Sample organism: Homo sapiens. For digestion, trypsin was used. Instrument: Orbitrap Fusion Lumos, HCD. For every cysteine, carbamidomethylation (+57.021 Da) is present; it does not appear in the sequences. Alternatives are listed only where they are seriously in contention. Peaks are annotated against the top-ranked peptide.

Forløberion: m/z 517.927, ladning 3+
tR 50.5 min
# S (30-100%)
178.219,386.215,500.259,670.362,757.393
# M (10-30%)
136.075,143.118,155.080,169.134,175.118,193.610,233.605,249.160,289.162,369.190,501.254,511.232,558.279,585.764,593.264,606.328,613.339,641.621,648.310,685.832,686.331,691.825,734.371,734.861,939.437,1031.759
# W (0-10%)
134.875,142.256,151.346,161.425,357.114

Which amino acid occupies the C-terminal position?
R, that is, arginine.

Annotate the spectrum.
| m/z | ion |
|---|---|
| 175.118 | y1 |
| 289.162 | y3 |
| 386.215 | y4 |
| 193.610 | y4 2+ |
| 500.259 | y5 |
| 613.339 | y6 |
| 670.362 | y7 |
| 757.393 | y8 |
| 648.310 | b5 |
| 939.437 | b8 |
| 369.190 | y4-NH3 |
| 155.080 | int. PG |
| 136.075 | imm Y |

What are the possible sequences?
{"GK(+114.04)YGQFSGLNPGGR": 0.99}

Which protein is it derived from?
Serine/threonine-protein phosphatase PP1-alpha catalytic subunit (PPP1CA, P62136), residues 304 to 317.

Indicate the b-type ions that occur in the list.
b5 and b8.

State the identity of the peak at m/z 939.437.
m/z 939.437 is assigned as b8, that is, the first 8 residues (GKYGQFSG), charge 1+.

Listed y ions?
y1, y3, y4, y5, y6, y7 and y8.